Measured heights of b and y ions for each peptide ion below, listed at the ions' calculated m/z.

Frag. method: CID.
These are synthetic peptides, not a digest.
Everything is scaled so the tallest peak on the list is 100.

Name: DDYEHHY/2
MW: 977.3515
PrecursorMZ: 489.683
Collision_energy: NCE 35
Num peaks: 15
182.081 36 y1
231.061 13 b2
293.124 9 y4 2+
319.140 18 y2
330.617 7 b5 2+
374.656 100 y5 2+
394.124 7 b3
399.146 17 b6 2+
432.170 68 y6 2+
456.199 32 y3
523.167 3 b4
585.242 33 y4
660.226 5 b5
748.305 36 y5
797.285 37 b6

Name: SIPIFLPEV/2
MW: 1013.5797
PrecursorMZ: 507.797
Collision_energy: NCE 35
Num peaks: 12
201.123 24 b2
247.129 4 y2
298.176 2 b3
344.182 100 y3
411.260 18 b4
457.266 84 y4
558.329 77 b5
604.334 26 y5
671.413 86 b6
768.465 5 b7
814.471 88 y7
897.508 15 b8

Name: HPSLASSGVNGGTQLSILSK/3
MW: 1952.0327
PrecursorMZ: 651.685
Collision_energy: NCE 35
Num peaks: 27
234.145 17 y2
235.119 11 b2
347.229 39 y3
418.717 28 b9 2+
445.271 6 y8 2+
460.313 28 y4
475.738 6 b10 2+
502.293 11 y10 2+
504.249 28 b11 2+
506.272 6 b5
547.345 44 y5
559.314 22 y11 2+
583.283 22 b13 2+
660.429 28 y6
703.855 33 b15 2+
737.358 33 b8
747.371 39 b16 2+
788.488 22 y7
803.913 28 b17 2+
836.426 39 b9
860.455 100 b18 2+
889.535 11 y8
903.971 50 b19 2+
946.557 11 y9
950.469 17 b10
1003.578 17 y10
1117.621 11 y11

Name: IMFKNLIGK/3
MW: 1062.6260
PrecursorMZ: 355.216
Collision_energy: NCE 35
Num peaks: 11
204.134 3 y2
245.132 11 b2
317.218 5 y3
317.673 2 b5 2+
336.724 2 y6 2+
374.215 2 b6 2+
410.258 100 y7 2+
430.302 1 y4
475.778 33 y8 2+
544.345 1 y5
747.422 1 b6

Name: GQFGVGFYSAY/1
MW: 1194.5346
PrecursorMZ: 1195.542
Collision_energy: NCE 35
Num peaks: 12
489.246 4 b5
503.214 2 y4
546.267 2 b6
650.282 5 y5
693.336 16 b7
707.304 8 y6
806.372 8 y7
856.399 40 b8
863.393 20 y8
943.431 29 b9
1010.462 46 y9
1014.468 100 b10

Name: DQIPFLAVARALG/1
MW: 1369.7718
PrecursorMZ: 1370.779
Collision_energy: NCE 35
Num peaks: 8
785.419 1 b7
884.488 2 b8
1014.609 5 y10
1111.626 6 b10
1127.693 3 y11
1182.663 3 b11
1255.752 100 y12
1295.747 9 b12

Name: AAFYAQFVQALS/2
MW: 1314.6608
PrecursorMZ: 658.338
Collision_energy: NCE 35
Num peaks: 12
219.134 4 y2
290.150 7 b3
418.230 21 y4
453.213 11 b4
517.298 14 y5
524.250 25 b5
792.425 11 y7
799.377 14 b7
863.462 11 y8
898.446 32 b8
1026.526 21 y9
1097.542 100 b10

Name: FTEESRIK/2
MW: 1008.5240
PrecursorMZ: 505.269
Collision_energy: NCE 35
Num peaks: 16
147.113 3 y1
249.123 28 b2
252.169 1 y4 2+
260.197 6 y2
316.690 2 y5 2+
375.674 28 b6 2+
378.166 4 b3
381.211 23 y6 2+
416.298 7 y3
432.217 82 b7 2+
594.241 2 b5
632.373 54 y5
750.342 13 b6
761.415 100 y6
862.463 15 y7
863.426 31 b7